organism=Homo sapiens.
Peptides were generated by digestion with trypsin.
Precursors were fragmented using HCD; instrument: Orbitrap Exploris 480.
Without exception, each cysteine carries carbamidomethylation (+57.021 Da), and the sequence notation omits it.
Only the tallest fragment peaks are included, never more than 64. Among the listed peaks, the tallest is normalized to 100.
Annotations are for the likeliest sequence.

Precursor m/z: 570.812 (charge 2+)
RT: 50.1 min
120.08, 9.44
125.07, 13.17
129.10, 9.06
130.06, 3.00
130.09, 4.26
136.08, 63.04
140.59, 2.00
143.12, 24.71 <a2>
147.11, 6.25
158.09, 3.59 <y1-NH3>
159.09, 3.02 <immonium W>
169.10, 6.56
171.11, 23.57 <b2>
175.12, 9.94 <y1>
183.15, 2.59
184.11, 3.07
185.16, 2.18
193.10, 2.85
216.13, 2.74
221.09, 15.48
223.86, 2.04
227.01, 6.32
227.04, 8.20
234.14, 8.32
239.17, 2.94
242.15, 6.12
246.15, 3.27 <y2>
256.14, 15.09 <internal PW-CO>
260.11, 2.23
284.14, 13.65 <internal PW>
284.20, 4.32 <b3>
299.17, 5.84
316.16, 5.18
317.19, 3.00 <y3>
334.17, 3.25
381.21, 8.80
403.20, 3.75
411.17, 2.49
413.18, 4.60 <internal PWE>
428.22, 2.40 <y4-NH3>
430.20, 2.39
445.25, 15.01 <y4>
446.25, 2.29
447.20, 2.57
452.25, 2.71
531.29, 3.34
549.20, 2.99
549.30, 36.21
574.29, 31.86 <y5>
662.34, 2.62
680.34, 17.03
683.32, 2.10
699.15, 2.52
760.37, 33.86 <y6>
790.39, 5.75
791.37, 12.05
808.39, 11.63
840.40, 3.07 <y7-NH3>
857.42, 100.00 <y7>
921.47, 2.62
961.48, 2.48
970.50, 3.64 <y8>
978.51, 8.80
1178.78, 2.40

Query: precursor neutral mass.
Neutral mass: 1139.609 Da; formula: (m/z − 1.00728) × 2.

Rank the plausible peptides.
GLIPWEQAAR
Certainty: near certain
Another precursor seems to contribute: YGIQMPAFSK [z=2] - 147.11 y1; 221.09 b2; 234.14 y2; 334.17 b3; 381.21 y3; 452.25 y4; 549.30 y5; 680.34 y6; 978.51 y9